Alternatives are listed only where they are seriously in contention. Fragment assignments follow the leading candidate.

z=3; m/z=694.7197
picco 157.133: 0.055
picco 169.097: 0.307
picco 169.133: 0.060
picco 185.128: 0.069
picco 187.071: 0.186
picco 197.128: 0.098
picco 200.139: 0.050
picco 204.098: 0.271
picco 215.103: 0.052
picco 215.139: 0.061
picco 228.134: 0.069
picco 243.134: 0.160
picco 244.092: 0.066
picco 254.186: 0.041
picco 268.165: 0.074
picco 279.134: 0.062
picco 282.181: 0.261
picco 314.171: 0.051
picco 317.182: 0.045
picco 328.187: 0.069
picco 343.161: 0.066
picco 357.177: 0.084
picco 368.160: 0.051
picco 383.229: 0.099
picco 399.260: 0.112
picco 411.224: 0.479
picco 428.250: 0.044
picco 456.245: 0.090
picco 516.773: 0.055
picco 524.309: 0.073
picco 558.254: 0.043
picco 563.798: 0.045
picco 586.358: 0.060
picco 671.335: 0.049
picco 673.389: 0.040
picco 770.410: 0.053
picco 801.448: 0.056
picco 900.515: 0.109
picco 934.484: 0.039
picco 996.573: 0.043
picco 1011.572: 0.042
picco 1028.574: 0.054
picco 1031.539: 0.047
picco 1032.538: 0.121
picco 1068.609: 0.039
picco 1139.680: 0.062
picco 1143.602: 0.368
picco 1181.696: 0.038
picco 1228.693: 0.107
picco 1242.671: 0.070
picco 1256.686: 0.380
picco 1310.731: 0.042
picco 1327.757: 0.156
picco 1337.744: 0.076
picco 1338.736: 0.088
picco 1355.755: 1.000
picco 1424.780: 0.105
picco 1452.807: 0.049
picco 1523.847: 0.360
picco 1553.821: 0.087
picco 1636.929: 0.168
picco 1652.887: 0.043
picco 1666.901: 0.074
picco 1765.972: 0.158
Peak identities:
ion	m/z
int. AL-CO	157.133
int. PA	169.097
int. VP-CO	169.133
int. AL	185.128
y2-NH3	187.071
int. VP	197.128
y2	204.098
int. LE-CO	215.139
b4-H2O++	228.134
int. LE	243.134
int. QD	244.092
int. VPA	268.165
int. PAL	282.181
int. ALE	314.171
y3	317.182
int. DIV	328.187
int. VQD	343.161
int. QDI	357.177
int. PALE	411.224
int. ISQV	428.250
b4-NH3	456.245
int. PALEL	524.309
b5	586.358
b6	673.389
b7	801.448
b8	900.515
b9	1028.574
b10	1143.602
a11	1228.693
b11	1256.686
a12	1327.757
b12-H2O	1337.744
b12-NH3	1338.736
b12	1355.755
b13	1452.807
b14	1523.847
b15	1636.929
b16	1765.972
Shortlist:
- SEKKISQVQDIVPALELAN [near certain, 99%]
Modifications: none
Calculated mass: 2081.1368 Da
Share of listed intensity explained: 79%
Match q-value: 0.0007

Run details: Sample source (organism): Caenorhabditis elegans. The sample: strain: syp-4::ha(ie29); gfp::cosa-1(meIs8); genotype: HA-tagged SYP-4, GFP-tagged COSA-1; material: meiotic nuclei from germline; time: young adult (48 hours after L1); medium: peptone-enriched nematode growth medium with E. coli OP50; treatment: bait: anti-HA antibody (SYP-4::HA); extract: anti-HA immunoprecipitation, in-gel digestion. Proteolysis was carried out with chymotrypsin.